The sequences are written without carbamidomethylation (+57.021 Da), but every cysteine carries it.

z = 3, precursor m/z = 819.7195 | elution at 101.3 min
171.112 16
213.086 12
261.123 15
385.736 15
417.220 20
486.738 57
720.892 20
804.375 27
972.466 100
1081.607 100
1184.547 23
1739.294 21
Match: IGVEIQGDKSDMPDPACQVNQR
Confidence: 0.60
Measured neutral mass: 2456.137 Da
Interpreted peaks: [(171.11, "b2"), (213.09, "int. PD"), (417.22, "y3"), (486.74, "y8^2"), (804.38, "y6"), (972.47, "y8"), (1184.55, "y10")]

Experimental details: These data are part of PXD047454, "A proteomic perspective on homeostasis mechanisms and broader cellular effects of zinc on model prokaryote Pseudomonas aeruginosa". Organism of origin: Pseudomonas aeruginosa PAO1. Sample details: material: cells; medium: M9 minimal medium; time: 16 h (mid-log phase). Enzyme used for proteolysis: trypsin. The data come from Q Exactive.